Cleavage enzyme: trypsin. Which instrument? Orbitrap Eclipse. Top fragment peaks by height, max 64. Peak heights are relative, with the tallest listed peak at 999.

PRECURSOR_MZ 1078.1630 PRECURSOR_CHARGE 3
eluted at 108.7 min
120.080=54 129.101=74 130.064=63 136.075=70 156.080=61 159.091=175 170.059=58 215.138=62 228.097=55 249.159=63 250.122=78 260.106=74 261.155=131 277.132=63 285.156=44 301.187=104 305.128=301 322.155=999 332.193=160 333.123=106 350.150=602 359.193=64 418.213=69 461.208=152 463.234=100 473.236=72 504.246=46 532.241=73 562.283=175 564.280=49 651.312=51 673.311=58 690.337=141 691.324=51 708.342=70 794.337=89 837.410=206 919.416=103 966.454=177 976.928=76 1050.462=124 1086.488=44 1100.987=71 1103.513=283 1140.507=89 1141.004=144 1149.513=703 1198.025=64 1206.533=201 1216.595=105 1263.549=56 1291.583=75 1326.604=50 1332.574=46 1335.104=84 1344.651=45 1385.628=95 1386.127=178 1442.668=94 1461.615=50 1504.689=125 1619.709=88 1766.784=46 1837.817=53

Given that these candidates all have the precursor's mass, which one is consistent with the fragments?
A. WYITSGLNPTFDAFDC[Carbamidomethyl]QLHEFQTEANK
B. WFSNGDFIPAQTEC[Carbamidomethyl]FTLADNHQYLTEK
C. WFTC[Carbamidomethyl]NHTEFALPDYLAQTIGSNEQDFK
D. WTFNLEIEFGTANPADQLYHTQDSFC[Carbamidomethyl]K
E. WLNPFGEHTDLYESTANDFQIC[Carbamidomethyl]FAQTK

Best fit: A

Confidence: 99%
Peaks accounted for: {"imm(F)": 120.080, "y1-18": 129.101, "imm(Y)": 136.075, "imm(W)": 159.091, "internal-IT": 215.138, "y2": 261.155, "internal-GLN": 285.156, "a2": 322.155, "y3": 332.193, "b2": 350.150, "internal-ITSG": 359.193, "b3": 463.234, "internal-PTFDA": 532.241, "y5": 562.283, "b4": 564.280, "b5": 651.312, "y6-17": 673.311, "y6": 690.337, "b6": 708.342, "y7": 837.410, "y15(2+)": 919.416, "y8": 966.454, "y16(2+)": 976.928, "y17(2+)": 1050.462, "y9-17": 1086.488, "y18(2+)": 1100.987, "y9": 1103.513, "y19-18(2+)": 1140.507, "y19-17(2+)": 1141.004, "y19(2+)": 1149.513, "y20-17(2+)": 1198.025, "y20(2+)": 1206.533, "y10": 1216.595, "b21-17(2+)": 1263.549, "y22(2+)": 1291.583, "y23(2+)": 1335.104, "y11": 1344.651, "y24(2+)": 1385.628, "y24(2+) iso1": 1386.127, "y12": 1504.689, "y13": 1619.709, "y14": 1766.784, "y15": 1837.817}